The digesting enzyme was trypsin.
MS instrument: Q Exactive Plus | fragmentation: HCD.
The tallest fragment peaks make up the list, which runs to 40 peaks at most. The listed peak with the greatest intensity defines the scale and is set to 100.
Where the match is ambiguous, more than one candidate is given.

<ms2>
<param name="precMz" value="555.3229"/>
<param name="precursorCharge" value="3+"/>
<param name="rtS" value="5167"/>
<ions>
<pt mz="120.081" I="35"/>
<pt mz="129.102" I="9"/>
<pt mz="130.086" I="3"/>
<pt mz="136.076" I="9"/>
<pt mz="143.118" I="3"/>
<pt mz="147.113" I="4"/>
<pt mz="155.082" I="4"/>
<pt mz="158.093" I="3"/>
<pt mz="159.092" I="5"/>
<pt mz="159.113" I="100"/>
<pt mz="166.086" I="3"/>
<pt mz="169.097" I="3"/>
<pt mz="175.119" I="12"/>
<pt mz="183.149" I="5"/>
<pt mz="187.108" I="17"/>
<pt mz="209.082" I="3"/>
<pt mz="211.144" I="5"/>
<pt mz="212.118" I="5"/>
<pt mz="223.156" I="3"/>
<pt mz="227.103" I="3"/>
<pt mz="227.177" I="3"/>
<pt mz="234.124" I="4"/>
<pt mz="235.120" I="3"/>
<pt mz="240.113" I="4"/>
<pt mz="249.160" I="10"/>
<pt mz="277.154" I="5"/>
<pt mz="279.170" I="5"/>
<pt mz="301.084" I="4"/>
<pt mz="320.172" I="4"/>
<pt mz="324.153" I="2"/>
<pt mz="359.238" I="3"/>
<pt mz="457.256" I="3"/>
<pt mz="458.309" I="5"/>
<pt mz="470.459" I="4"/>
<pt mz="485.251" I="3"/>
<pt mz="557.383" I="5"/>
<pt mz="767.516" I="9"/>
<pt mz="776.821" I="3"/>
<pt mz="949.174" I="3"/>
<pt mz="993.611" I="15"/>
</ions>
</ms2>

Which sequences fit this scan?
SVFSIHPEPLVVLAR (0.99)

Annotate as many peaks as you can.
120.081: F immonium
158.093: y1-NH3
159.113: a2
169.097: b2-H2O
175.119: y1
183.149: PL-CO internal
187.108: b2
211.144: PL internal
227.103: PE internal
235.120: HP internal
324.153: PEP internal
359.238: y3
458.309: y4
485.251: FSIH internal
557.383: y5
767.516: y7
993.611: y9

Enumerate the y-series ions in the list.
y1, y3, y4, y5, y7 and y9.